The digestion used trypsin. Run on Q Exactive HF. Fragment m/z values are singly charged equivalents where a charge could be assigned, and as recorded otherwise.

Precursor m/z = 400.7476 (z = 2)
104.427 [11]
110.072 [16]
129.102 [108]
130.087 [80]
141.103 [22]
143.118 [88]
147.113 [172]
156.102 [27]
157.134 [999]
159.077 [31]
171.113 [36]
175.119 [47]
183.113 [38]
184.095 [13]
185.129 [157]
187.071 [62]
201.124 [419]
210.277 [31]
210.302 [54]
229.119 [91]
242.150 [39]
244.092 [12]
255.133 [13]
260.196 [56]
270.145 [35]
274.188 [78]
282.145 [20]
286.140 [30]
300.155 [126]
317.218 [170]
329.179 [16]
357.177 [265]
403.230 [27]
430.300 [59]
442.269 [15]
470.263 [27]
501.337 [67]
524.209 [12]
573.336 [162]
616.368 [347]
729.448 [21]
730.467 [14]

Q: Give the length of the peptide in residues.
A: Residues: 8.

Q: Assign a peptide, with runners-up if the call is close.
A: {"ALN[+0.9840]ALGIK": "99%"}

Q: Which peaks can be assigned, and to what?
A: y1-H2O at 129.102; y1-NH3 at 130.087; internal LG-CO at 143.118; y1 at 147.113; a2 at 157.134; internal N[+0.9840]A-CO at 159.077; internal LG at 171.113; b2 at 185.129; internal N[+0.9840]A at 187.071; internal LN[+0.9840]-CO at 201.124; internal LN[+0.9840] at 229.119; internal ALG at 242.150; y2 at 260.196; b3-H2O at 282.145; b3 at 300.155; y3 at 317.218; internal N[+0.9840]ALG at 357.177; y4 at 430.300; y5 at 501.337; y6 at 616.368; y7 at 729.448

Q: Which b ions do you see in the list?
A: b2 and b3.